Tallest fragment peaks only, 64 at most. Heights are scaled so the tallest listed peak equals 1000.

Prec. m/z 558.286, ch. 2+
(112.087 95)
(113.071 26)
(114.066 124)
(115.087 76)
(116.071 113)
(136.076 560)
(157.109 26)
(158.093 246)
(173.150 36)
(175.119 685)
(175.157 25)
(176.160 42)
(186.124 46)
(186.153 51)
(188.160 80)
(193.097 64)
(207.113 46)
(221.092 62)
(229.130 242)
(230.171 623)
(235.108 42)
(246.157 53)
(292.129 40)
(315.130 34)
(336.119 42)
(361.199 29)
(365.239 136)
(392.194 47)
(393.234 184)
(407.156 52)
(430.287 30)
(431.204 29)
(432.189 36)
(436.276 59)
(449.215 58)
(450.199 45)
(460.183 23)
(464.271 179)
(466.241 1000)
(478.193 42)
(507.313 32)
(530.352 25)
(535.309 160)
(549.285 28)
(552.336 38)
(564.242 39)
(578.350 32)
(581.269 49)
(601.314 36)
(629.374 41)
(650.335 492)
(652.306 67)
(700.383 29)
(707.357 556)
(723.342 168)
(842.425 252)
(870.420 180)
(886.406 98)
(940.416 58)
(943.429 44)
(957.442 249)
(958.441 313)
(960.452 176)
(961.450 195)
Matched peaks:
112.087	imm. R-NH3
136.076	imm. Y
157.109	y1-H2O+
158.093	y1-NH3+
175.119	y1+
193.097	internal GY-CO
207.113	internal YA-CO
221.092	internal GY
229.130	y2-NH3+
230.171	tag ion
235.108	internal YA
246.157	y2+
292.129	internal GYA
315.130	internal AADG
336.119	internal DGY
365.239	a1+
392.194	y3-NH3+
393.234	b1+
407.156	internal ADGY
436.276	a2+
449.215	y4-NH3+
464.271	b2+
466.241	y4+
507.313	a3+
535.309	b3+
549.285	precursor-H2O++
564.242	y5-NH3+
581.269	y5+
650.335	b4+
652.306	y6+
707.357	b5+
723.342	y7+
842.425	a6+
870.420	b6+
Candidate sequences: {"[+229.1629]-YAADGYAR": "99%"}
PTMs: a TMT 6/10/11-plex tag on the N-terminus
Share of listed intensity explained: 75%
Bonds covered: 7 of 7
Observed mass: 1114.557 Da
Specificity: one end was not made by the enzyme
Residues whose order the peaks leave open: none

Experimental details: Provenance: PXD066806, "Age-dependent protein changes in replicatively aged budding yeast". The origin of the sample is Saccharomyces cerevisiae. Digested with trypsin. MS/MS acquired on Q Exactive.